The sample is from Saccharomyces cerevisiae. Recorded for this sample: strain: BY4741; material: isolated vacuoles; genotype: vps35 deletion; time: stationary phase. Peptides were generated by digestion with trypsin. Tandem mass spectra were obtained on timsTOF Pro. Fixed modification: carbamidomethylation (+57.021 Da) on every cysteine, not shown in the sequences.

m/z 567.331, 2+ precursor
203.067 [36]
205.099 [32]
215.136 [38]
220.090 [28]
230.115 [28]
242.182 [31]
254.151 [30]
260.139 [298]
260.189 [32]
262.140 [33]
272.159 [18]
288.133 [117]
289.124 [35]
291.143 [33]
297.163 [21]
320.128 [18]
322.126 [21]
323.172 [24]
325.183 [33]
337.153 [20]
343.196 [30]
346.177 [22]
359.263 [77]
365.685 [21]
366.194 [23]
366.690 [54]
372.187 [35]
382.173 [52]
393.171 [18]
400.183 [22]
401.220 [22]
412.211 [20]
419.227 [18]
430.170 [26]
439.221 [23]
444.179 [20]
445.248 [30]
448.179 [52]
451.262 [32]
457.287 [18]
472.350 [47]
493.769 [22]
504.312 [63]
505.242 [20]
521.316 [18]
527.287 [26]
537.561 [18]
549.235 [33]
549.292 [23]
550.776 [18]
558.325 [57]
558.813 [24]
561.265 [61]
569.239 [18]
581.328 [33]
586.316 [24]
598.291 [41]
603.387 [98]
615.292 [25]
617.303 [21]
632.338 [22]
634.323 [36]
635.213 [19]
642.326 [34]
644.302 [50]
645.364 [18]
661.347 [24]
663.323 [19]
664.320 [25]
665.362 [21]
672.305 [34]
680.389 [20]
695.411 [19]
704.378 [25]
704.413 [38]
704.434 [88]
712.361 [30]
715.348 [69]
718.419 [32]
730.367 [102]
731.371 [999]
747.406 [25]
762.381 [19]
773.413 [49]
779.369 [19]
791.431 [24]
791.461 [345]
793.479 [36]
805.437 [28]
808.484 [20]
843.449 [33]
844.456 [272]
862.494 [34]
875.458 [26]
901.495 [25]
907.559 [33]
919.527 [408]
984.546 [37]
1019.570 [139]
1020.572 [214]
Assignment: LTGASTMIVLK
Probability correct: 0.99
Elemental formula: C50H92N12O15S
Bonds covered: 8 of 10
Protein: Vacuolar protein sorting-associated protein 38 (VPS38, Q05919)
Order not fixed by the main ion series: V9-K11
Fragment ions: 359.263 [y3], 472.350 [y4], 603.387 [y5], 704.434 [y6], 791.461 [y7], 919.527 [y9], 1020.572 [y10], 215.136 [b2], 272.159 [b3], 343.196 [b4], 451.262 [y9-H2O++], 254.151 [b3-H2O], 325.183 [b4-H2O], 644.302 [b7-H2O], 558.325 [precursor-H2O++], 558.813 [precursor-NH3++], 320.128 [int. STM], 346.177 [int. TMI], 445.248 [int. TMIV]